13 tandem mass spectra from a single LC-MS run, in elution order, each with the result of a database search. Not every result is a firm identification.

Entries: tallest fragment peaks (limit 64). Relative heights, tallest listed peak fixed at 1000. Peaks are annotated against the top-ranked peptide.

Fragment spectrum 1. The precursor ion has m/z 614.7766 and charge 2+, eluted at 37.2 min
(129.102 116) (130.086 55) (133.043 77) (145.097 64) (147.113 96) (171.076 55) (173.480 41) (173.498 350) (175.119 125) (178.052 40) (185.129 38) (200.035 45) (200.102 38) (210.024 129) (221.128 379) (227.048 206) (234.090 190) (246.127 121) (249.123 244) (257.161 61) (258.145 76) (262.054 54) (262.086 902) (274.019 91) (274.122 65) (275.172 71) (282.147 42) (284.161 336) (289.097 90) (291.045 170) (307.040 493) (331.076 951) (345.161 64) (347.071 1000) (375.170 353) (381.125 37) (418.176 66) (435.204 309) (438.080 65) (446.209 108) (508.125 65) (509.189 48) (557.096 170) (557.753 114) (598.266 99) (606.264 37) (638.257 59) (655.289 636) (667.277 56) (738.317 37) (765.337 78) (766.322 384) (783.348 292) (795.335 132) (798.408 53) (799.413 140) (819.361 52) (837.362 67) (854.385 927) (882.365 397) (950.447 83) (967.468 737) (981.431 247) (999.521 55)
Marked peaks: 147.11 y1 | 275.17 y2 | 435.20 y3 | 598.27 y4 | 655.29 y5 | 783.35 y6 | 854.39 y7 | 967.47 y8 | 262.09 b2 | 375.17 b3 | 446.21 b4 | 129.10 y1-H2O | 130.09 y1-NH3 | 257.16 y2-H2O | 258.15 y2-NH3 | 418.18 y3-NH3 | 638.26 y5-NH3 | 766.32 y6-NH3 | 837.36 y7-NH3 | 950.45 y8-NH3 | 234.09 a2 | 606.26 prec-NH3 2+ | 185.13 int(LA) | 200.10 int(AQ) | 246.13 int(C[Carbamidomethyl]L-CO) | 274.12 int(C[Carbamidomethyl]L) | 289.10 int(C[Carbamidomethyl]Q) | 345.16 int(C[Carbamidomethyl]LA) | 381.13 int(GYC[Carbamidomethyl]) | 133.04 imm. C(cam)
Possible identities:
* TC[Carbamidomethyl]LAQGYC[Carbamidomethyl]QK (0.99)
PTMs: carbamidomethylation on C2 and carbamidomethylation on C8
Calculated mass: 1227.5376 Da
Matched intensity: 49%
Bonds covered: 8 of 9
Order not shown by the fragments: T1-C2

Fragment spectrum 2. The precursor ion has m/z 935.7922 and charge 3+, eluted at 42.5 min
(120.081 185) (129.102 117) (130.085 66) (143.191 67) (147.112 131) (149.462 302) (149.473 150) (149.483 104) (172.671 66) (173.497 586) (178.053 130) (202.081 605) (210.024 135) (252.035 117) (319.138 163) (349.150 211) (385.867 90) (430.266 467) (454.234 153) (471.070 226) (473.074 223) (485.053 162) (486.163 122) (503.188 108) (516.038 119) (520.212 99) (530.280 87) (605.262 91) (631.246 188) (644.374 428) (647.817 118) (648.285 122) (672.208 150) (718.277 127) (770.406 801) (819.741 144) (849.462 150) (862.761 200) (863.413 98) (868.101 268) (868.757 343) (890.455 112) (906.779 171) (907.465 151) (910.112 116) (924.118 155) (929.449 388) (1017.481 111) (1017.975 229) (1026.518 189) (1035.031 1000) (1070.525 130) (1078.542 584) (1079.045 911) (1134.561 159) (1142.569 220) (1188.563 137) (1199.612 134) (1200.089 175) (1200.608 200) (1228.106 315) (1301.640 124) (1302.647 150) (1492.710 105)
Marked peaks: 147.11 y1 | 430.27 y4 | 770.41 y7 | 907.47 y8 | 454.23 y8 2+ | 1035.03 y19 2+ | 1078.54 y20 2+ | 1142.57 y21 2+ | 1199.61 y22 2+ | 1228.11 y23 2+ | 1301.64 y24 2+ | 868.10 y24 3+ | 202.08 b2 | 349.15 b3 | 520.21 b5 | 648.29 b6 | 1017.48 b19 2+ | 129.10 y1-H2O | 130.09 y1-NH3 | 1026.52 y9-H2O | 503.19 b5-NH3 | 631.25 b6-NH3 | 718.28 b7-NH3 | 929.45 prec-NH3 3+ | 319.14 int(NFG) | 120.08 imm. F | 1017.98 b19 2+ 13C | 1079.05 y20 2+ 13C
Possible identities:
* SNFGNQSPSTSRPQSAIHHPNEPSVK with an M+2 precursor (0.90)
PTMs: none
Calculated mass: 2802.3434 Da
Matched intensity: 58%
Bonds covered: 10 of 25
Order not shown by the fragments: S1-N2, P8-H18, P20-E22, P23-V25

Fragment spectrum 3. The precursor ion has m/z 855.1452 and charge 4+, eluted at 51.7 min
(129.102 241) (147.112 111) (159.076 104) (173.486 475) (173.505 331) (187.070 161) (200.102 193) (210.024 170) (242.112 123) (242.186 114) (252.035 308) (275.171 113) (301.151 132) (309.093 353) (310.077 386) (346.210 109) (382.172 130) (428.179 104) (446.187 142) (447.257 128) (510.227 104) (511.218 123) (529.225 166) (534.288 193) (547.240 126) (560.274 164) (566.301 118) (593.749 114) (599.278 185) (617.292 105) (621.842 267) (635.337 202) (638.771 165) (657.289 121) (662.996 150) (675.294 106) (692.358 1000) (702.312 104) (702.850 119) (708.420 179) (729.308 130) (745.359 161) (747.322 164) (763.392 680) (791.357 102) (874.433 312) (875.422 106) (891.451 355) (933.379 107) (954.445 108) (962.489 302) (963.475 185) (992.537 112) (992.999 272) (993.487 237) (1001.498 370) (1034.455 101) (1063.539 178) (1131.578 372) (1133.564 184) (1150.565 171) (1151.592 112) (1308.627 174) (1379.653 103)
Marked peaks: 147.11 y1 | 275.17 y2 | 346.21 y3 | 447.26 y4 | 534.29 y5 | 635.34 y6 | 692.36 y7 | 763.39 y8 | 891.45 y9 | 962.49 y10 | 1063.54 y11 | 1150.57 y12 | 1308.63 y14 | 1379.65 y15 | 187.07 b2 | 446.19 b5 | 547.24 b6 | 675.29 b7 | 933.38 b9 | 129.10 y1-H2O | 874.43 y9-NH3 | 745.36 y16-H2O 2+ | 875.42 y19-NH3 2+ | 954.45 y21-NH3 2+ | 428.18 b5-H2O | 529.23 b6-H2O | 657.29 b7-H2O | 159.08 a2 | 200.10 int(AQ) | 301.15 int(ATQ)
Possible identities:
* GETSATQEETSTAQAGTSTAQAGTSTAQAGTSTAQK with an M+1 precursor (0.99)
PTMs: none
Calculated mass: 3415.5459 Da
Matched intensity: 48%
Bonds covered: 19 of 35
Order not shown by the fragments: G1-E2, T3-A5, T10-Q21, G23-T24

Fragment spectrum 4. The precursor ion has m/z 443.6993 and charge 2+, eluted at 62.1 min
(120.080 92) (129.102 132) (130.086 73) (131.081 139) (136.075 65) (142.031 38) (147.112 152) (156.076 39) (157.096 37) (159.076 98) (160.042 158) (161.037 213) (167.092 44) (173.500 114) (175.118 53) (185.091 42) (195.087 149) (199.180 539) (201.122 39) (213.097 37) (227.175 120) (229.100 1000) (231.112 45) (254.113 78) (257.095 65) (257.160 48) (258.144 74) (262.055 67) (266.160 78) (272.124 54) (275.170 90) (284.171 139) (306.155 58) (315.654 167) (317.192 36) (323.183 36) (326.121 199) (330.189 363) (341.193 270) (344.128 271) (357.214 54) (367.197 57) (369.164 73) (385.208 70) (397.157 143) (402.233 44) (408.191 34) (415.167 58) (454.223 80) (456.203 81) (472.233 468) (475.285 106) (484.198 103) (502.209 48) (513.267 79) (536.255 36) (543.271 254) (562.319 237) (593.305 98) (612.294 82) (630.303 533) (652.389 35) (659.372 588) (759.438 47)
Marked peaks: 147.11 y1 | 284.17 y2 | 341.19 y3 | 472.23 y4 | 543.27 y5 | 630.30 y6 | 315.65 y6 2+ | 257.10 b2 | 344.13 b3 | 415.17 b4 | 129.10 y1-H2O | 130.09 y1-NH3 | 266.16 y2-H2O | 323.18 y3-H2O | 454.22 y4-H2O | 612.29 y6-H2O | 397.16 b4-H2O | 229.10 a2 | 131.08 int(SA-CO) | 159.08 int(SA) | 167.09 int(GH-CO) | 195.09 int(GH) | 201.12 int(IS)
Possible identities:
* C[Pyro-carbamidomethyl]ISAMGHK (0.75)

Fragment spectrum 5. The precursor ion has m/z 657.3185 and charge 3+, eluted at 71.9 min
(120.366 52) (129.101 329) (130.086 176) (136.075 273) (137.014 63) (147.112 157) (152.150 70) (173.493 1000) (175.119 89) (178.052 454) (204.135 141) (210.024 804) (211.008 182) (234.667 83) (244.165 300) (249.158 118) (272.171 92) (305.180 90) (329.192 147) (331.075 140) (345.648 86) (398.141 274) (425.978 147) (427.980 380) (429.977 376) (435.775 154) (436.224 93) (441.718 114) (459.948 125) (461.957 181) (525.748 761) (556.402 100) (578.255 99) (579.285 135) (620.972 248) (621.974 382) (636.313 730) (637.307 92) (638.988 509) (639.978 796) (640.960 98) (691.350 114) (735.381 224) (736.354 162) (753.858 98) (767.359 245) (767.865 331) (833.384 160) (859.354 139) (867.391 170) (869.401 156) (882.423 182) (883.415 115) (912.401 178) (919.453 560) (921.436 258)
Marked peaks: 147.11 y1 | 204.14 y2 | 305.18 y3 | 436.22 y4 | 525.75 y9 2+ | 578.26 b4 | 691.35 b5 | 919.45 b7 | 767.36 b12 2+ | 883.42 b14 2+ | 129.10 y1-H2O | 130.09 y1-NH3 | 136.08 imm. Y | 767.87 b12 2+ 13C
Possible identities:
* RYEEILDAREEEMTGK with an M+1 precursor (0.90)
PTMs: none
Calculated mass: 1967.9259 Da
Matched intensity: 25%
Bonds covered: 7 of 15
Order not shown by the fragments: R1-E4, L6-D7, A8-E12

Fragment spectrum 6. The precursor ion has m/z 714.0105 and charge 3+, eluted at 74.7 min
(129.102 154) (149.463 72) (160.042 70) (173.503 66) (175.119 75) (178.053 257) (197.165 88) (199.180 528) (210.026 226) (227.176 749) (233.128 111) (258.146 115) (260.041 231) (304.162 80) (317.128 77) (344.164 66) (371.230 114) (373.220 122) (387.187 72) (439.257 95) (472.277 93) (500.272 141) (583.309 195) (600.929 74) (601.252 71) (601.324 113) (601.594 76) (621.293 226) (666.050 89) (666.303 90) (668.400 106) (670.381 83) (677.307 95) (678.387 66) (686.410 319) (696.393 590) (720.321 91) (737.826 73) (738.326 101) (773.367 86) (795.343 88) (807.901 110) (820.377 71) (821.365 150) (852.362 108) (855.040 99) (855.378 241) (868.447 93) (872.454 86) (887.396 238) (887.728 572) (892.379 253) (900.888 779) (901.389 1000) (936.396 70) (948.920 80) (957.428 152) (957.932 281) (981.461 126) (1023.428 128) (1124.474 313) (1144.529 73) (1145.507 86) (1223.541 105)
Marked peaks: 175.12 y1 | 304.16 y2 | 720.32 y6 | 821.37 y7 | 936.40 y8 | 1023.43 y9 | 1124.47 y10 | 1223.54 y11 | 737.83 y13 2+ | 795.34 y14 2+ | 852.36 y15 2+ | 900.89 y16 2+ | 600.93 y16 3+ | 957.43 y17 2+ | 227.18 b2 | 892.38 y16-NH3 2+ | 948.92 y17-NH3 2+ | 500.27 b9-NH3 2+ | 199.18 a2 | 677.31 int(PNN[Deamidated]NHV) | 738.33 y13 2+ 13C | 901.39 y16 2+ 13C | 957.93 y17 2+ 13C
Possible identities:
* ILLPNN[Deamidated]NHVTSDTGETEER (0.70)
* ILLPNNN[Deamidated]HVTSDTGETEER (0.20)
* ILLPN[Deamidated]NNHVTSDTGETEER (0.05)
The doubt is over which residue is modified.

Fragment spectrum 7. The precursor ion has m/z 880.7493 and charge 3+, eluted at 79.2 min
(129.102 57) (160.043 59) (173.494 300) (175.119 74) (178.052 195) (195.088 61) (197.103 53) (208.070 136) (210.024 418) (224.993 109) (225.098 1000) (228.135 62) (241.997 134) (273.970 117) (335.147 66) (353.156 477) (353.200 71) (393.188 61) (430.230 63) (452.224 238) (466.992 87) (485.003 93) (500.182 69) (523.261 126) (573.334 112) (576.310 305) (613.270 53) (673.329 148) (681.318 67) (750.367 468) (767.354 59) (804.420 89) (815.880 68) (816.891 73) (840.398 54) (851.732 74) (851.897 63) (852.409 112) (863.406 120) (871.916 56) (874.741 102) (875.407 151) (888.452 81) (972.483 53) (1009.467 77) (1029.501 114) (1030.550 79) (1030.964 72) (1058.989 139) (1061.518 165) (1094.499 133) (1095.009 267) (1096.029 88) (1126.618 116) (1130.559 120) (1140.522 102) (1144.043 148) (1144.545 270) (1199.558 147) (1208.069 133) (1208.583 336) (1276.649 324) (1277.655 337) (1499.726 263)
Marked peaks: 175.12 y1 | 576.31 y6 | 804.42 y8 | 1061.52 y10 | 1208.58 y11 | 673.33 y12 2+ | 1499.73 y14 | 750.37 y14 2+ | 815.88 y15 2+ | 1058.99 y20 2+ | 1094.50 y21 2+ | 1144.04 y22 2+ | 1208.07 y23 2+ | 225.10 b2 | 353.16 b3 | 452.22 b4 | 523.26 b5 | 1009.47 b10 | 1199.56 y23-NH3 2+ | 335.15 b3-H2O | 197.10 a2 | 874.74 prec-NH3 3+ | 195.09 int(GH) | 228.14 int(QV) | 1095.01 y21 2+ 13C | 1144.55 y22 2+ 13C
Possible identities:
* SHQVAGTQEAMPGHFQELDSGVASR with an M+1 precursor (0.99)
PTMs: none
Calculated mass: 2638.2194 Da
Matched intensity: 55%
Bonds covered: 12 of 24
Order not shown by the fragments: S1-H2, G6-A10, P12-G13, Q16-E17, L18-D19, S20-S24

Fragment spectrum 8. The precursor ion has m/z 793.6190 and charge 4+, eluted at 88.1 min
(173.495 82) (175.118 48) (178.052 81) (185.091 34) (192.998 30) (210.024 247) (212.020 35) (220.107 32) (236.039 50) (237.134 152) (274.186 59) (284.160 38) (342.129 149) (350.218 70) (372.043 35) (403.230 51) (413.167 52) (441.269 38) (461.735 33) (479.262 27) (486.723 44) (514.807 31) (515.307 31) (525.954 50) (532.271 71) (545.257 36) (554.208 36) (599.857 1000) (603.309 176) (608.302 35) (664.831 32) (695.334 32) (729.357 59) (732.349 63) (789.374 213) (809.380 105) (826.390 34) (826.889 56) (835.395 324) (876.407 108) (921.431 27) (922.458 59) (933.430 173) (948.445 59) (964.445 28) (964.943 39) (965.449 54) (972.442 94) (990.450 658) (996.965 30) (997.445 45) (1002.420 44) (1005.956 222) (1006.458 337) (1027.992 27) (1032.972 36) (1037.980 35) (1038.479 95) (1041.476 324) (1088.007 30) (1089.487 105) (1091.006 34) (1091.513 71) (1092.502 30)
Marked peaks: 175.12 y1 | 274.19 y2 | 403.23 y3 | 532.27 y4 | 603.31 y5 | 732.35 y6 | 789.37 y7 | 876.41 y8 | 933.43 y9 | 990.45 y10 | 545.26 y11 2+ | 237.13 b2 | 350.22 b3 | 479.26 b4 | 608.30 b5 | 695.33 b6 | 809.38 b7 | 922.46 b8 | 461.74 b8 2+ | 664.83 b11 2+ | 729.36 b12 2+ | 835.40 b14 2+ | 948.45 b16 2+ | 1005.96 b17 2+ | 1041.48 b18 2+ | 1091.01 b19 2+ | 972.44 y10-H2O | 486.72 y10-H2O 2+ | 826.39 b14-H2O 2+ | 826.89 b14-NH3 2+ | 996.97 b17-H2O 2+ | 997.45 b17-NH3 2+ | 1032.97 b18-NH3 2+ | 342.13 int(EPD) | 413.17 int(PEDA) | 554.21 int(PDPED) | 1006.46 b17 2+ 13C | 1091.51 b19 2+ 13C
Possible identities:
* VHLEESNLSYREPDPEDAVGGSGEAEEVR with an M+1 precursor (0.99)
PTMs: none
Calculated mass: 3169.4436 Da
Matched intensity: 64%
Bonds covered: 23 of 28
Order not shown by the fragments: V1-H2, S9-R11, P13-D14, P15-E16

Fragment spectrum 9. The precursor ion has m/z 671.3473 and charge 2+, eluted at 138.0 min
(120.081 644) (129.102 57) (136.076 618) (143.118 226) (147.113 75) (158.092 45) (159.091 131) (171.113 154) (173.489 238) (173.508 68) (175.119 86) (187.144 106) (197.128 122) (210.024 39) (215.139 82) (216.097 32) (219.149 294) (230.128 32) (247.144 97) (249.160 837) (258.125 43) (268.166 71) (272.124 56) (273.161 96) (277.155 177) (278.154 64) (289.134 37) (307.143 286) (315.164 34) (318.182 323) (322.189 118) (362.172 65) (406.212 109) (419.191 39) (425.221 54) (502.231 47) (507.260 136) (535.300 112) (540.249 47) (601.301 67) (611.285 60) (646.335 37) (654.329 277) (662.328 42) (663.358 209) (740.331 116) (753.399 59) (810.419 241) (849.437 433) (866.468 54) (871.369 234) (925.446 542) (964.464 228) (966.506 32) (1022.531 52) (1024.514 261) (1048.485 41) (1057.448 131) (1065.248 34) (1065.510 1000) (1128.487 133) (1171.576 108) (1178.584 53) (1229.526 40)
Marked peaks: 147.11 y1 | 307.14 y2 | 406.21 y3 | 507.26 y4 | 654.33 y5 | 753.40 y6 | 810.42 y7 | 925.45 y8 | 1024.51 y9 | 1171.58 y10 | 171.11 b2 | 318.18 b3 | 129.10 y1-H2O | 289.13 y2-H2O | 143.12 a2 | 272.12 int(VN[Deamidated]G) | 362.17 int(FVN[Deamidated]) | 419.19 int(FVN[Deamidated]G) | 120.08 imm. F
Possible identities:
* GIFVN[Deamidated]GVFTVC[Carbamidomethyl]K (0.99)
PTMs: deamidation on N5 and carbamidomethylation on C11
Calculated mass: 1340.6799 Da
Matched intensity: 36%
Bonds covered: 10 of 11
Order not shown by the fragments: G1-I2

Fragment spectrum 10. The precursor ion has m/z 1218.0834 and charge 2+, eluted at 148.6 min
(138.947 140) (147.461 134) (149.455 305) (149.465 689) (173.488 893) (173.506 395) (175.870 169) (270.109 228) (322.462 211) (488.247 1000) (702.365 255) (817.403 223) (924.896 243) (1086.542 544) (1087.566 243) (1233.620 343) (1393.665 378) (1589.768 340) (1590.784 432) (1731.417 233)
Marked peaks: 488.25 y4 | 702.37 y6 | 817.40 y7 | 1086.54 y10 | 1233.62 y11 | 1393.67 y12 | 1589.77 y14 | 270.11 int(GPD) | 1590.78 y14 13C
Possible identities:
* LYGPDGLEPVC[Carbamidomethyl]FPTADTIPSER with an M+1 precursor (0.90)
PTMs: carbamidomethylation on C11
Calculated mass: 2433.1522 Da
Matched intensity: 51%
Bonds covered: 7 of 21
Order not shown by the fragments: L1-E8, P9-V10, P13-A15, T17-I18, P19-R22

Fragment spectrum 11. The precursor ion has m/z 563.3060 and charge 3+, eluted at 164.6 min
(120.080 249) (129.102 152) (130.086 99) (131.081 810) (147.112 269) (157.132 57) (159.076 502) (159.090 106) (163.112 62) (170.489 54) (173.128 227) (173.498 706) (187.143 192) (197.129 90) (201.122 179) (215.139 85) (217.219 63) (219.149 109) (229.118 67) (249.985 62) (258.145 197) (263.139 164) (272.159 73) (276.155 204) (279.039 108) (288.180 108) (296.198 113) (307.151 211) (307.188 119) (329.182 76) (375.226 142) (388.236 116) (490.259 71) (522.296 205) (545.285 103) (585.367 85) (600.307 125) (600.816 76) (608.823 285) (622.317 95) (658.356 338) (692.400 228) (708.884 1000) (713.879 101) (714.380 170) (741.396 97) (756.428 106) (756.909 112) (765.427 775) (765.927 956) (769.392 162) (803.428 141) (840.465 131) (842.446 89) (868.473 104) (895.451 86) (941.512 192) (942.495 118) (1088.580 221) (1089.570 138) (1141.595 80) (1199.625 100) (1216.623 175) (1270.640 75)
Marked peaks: none made
Possible identities: none found

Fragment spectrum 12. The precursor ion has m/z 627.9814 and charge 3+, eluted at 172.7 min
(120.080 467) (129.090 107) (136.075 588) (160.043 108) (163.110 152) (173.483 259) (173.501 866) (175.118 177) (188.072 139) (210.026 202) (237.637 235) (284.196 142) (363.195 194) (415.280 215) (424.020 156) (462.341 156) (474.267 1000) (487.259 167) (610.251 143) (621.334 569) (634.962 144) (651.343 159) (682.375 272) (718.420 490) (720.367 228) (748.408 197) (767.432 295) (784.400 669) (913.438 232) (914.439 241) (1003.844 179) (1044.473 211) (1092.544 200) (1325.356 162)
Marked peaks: 175.12 y1 | 474.27 y4 | 237.64 y4 2+ | 621.33 y5 | 784.40 y6 | 913.44 y7 | 1044.47 y8 | 651.34 b5 | 720.37 b6-H2O | 120.08 imm. F | 136.08 imm. Y | 914.44 y7 13C
Possible identities:
* QFIYVSVMEYFPTTR with an M+1 precursor (0.99)
PTMs: none
Calculated mass: 1879.9179 Da
Matched intensity: 49%
Bonds covered: 7 of 14
Order not shown by the fragments: Q1-V5, S6-V7, P12-T14

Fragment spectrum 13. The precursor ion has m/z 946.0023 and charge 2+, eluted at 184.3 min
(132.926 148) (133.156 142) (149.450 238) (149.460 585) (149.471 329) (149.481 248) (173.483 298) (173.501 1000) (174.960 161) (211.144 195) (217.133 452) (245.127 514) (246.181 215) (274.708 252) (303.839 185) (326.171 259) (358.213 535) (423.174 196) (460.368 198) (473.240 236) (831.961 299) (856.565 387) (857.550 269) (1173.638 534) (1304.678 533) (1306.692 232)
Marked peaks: 246.18 y2 | 1173.64 y11 | 1304.68 y12 | 326.17 b3 | 473.24 b4 | 358.21 int(LPF)
Possible identities:
* DLPFLMSDDPIVTSLVK with an M+1 precursor (0.90)
PTMs: none
Calculated mass: 1888.9856 Da
Matched intensity: 27%
Bonds covered: 5 of 16
Order not shown by the fragments: D1-P3, S7-L15, V16-K17

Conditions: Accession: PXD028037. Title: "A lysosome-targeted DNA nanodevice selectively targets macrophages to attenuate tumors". In terms of species, the sample is from Mus musculus. Proteins were proteolysed with trypsin. Tandem mass spectra were obtained on Orbitrap Fusion Lumos by means of HCD fragmentation.